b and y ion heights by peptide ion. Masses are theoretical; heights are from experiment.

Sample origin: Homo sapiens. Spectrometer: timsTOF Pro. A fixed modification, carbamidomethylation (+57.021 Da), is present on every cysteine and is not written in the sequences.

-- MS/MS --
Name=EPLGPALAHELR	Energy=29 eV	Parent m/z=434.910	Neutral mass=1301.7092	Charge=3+
| Ion m/z | Abund [%] | Ion |
| :-: | :-: | :-: |
| 277.656 | 35 | y4 2+ |
| 288.203 | 19 | y2 |
| 313.174 | 25 | y5 2+ |
| 369.716 | 28 | y6 2+ |
| 405.235 | 24 | y7 2+ |
| 417.246 | 43 | y3 |
| 453.761 | 56 | y8 2+ |
| 482.272 | 19 | y9 2+ |
| 494.261 | 9 | b5 |
| 538.814 | 14 | y10 2+ |
| 554.305 | 50 | y4 |
| 565.298 | 13 | b6 |
| 625.342 | 81 | y5 |
| 738.426 | 66 | y6 |
| 809.463 | 100 | y7 |
| 906.516 | 20 | y8 |
| 963.537 | 30 | y9 |
| 1076.621 | 19 | y10 |

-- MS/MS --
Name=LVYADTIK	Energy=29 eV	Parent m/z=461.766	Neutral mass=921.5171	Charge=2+
| Ion m/z | Abund [%] | Ion |
| :-: | :-: | :-: |
| 361.245 | 29 | y3 |
| 476.271 | 70 | y4 |
| 547.309 | 67 | y5 |
| 663.335 | 25 | b6 |
| 710.372 | 100 | y6 |
| 809.440 | 32 | y7 |

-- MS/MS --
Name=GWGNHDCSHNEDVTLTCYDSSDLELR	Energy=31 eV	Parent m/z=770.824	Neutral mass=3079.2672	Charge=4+
| Ion m/z | Abund [%] | Ion |
| :-: | :-: | :-: |
| 288.203 | 45 | y2 |
| 467.727 | 69 | y8 2+ |
| 530.330 | 29 | y4 |
| 552.231 | 17 | b5 |
| 629.274 | 100 | y10 2+ |
| 645.357 | 45 | y5 |
| 667.258 | 35 | b6 |
| 705.250 | 4 | b12 2+ |
| 732.389 | 61 | y6 |
| 754.784 | 64 | b13 2+ |
| 805.308 | 46 | b14 2+ |
| 819.421 | 36 | y7 |
| 861.850 | 31 | b15 2+ |
| 912.374 | 42 | b16 2+ |
| 934.448 | 30 | y8 |
| 992.389 | 47 | b17 2+ |
| 1097.511 | 27 | y9 |
| 1257.542 | 29 | y10 |

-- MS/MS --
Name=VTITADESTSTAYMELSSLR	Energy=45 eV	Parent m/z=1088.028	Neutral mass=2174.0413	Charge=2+
| Ion m/z | Abund [%] | Ion |
| :-: | :-: | :-: |
| 462.267 | 100 | y4 |
| 575.351 | 96 | y5 |
| 601.319 | 70 | b6 |
| 730.362 | 58 | b7 |
| 817.394 | 68 | b8 |
| 835.434 | 53 | y7 |
| 998.498 | 77 | y8 |
| 1170.582 | 85 | y10 |
| 1445.694 | 84 | y13 |

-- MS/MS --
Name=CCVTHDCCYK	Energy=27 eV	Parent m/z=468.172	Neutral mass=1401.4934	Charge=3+
| Ion m/z | Abund [%] | Ion |
| :-: | :-: | :-: |
| 315.622 | 79 | y4 2+ |
| 321.069 | 56 | b2 |
| 441.665 | 87 | y6 2+ |
| 470.207 | 59 | y3 |
| 492.189 | 100 | y7 2+ |
| 521.185 | 41 | b4 |
| 621.739 | 67 | y9 2+ |
| 630.237 | 85 | y4 |
| 745.264 | 15 | y5 |
| 773.271 | 27 | b6 |
| 882.323 | 15 | y6 |
| 933.301 | 50 | b7 |
| 983.371 | 12 | y7 |

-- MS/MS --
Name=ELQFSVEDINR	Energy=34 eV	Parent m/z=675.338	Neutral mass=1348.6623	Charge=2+
| Ion m/z | Abund [%] | Ion |
| :-: | :-: | :-: |
| 371.193 | 84 | b3 |
| 402.246 | 100 | y3 |
| 646.315 | 78 | y5 |
| 745.384 | 83 | y6 |
| 832.416 | 68 | y7 |
| 833.404 | 99 | b7 |
| 979.484 | 67 | y8 |
| 1107.543 | 43 | y9 |

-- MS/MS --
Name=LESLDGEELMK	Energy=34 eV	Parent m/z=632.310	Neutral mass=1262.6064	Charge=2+
| Ion m/z | Abund [%] | Ion |
| :-: | :-: | :-: |
| 391.237 | 100 | y3 |
| 443.250 | 46 | b4 |
| 520.280 | 58 | y4 |
| 706.344 | 59 | y6 |
| 821.371 | 7 | y7 |
| 934.455 | 45 | y8 |
| 986.468 | 29 | b9 |
| 1021.487 | 29 | y9 |
| 1150.530 | 32 | y10 |

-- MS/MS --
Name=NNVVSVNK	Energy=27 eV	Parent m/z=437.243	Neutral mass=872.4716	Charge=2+
| Ion m/z | Abund [%] | Ion |
| :-: | :-: | :-: |
| 261.156 | 47 | y2 |
| 360.224 | 6 | y3 |
| 427.230 | 18 | b4 |
| 447.256 | 100 | y4 |
| 546.325 | 48 | y5 |
| 645.393 | 51 | y6 |
| 759.436 | 17 | y7 |

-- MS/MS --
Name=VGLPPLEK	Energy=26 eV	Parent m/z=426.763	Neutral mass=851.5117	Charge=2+
| Ion m/z | Abund [%] | Ion |
| :-: | :-: | :-: |
| 389.239 | 30 | y3 |
| 486.292 | 30 | y4 |
| 583.345 | 100 | y5 |
| 696.429 | 17 | y6 |
| 753.451 | 30 | y7 |

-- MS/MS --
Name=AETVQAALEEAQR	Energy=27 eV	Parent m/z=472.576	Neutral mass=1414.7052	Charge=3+
| Ion m/z | Abund [%] | Ion |
| :-: | :-: | :-: |
| 302.135 | 21 | b3 |
| 303.178 | 32 | y2 |
| 374.215 | 35 | y3 |
| 503.257 | 27 | y4 |
| 600.299 | 16 | b6 |
| 632.300 | 100 | y5 |
| 745.384 | 17 | y6 |
| 784.420 | 15 | b8 |
| 816.421 | 18 | y7 |
| 887.458 | 24 | y8 |
| 1015.517 | 15 | y9 |

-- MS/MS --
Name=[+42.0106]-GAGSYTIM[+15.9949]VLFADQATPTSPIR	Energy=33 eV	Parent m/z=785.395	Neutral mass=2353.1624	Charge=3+
| Ion m/z | Abund [%] | Ion |
| :-: | :-: | :-: |
| 335.698 | 49 | y6 2+ |
| 385.256 | 37 | y3 |
| 386.222 | 33 | y7 2+ |
| 472.288 | 13 | y4 |
| 573.336 | 45 | y5 |
| 652.336 | 37 | y12 2+ |
| 670.388 | 100 | y6 |
| 758.412 | 21 | y14 2+ |
| 771.436 | 66 | y7 |
| 842.473 | 24 | y8 |
| 970.532 | 17 | y9 |
| 1092.554 | 24 | y20 2+ |

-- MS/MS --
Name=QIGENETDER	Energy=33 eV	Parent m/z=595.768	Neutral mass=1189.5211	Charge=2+
| Ion m/z | Abund [%] | Ion |
| :-: | :-: | :-: |
| 304.162 | 56 | y2 |
| 419.188 | 86 | y3 |
| 520.236 | 58 | y4 |
| 649.279 | 42 | y5 |
| 763.322 | 81 | y6 |
| 892.364 | 49 | y7 |
| 949.386 | 100 | y8 |
| 1062.470 | 24 | y9 |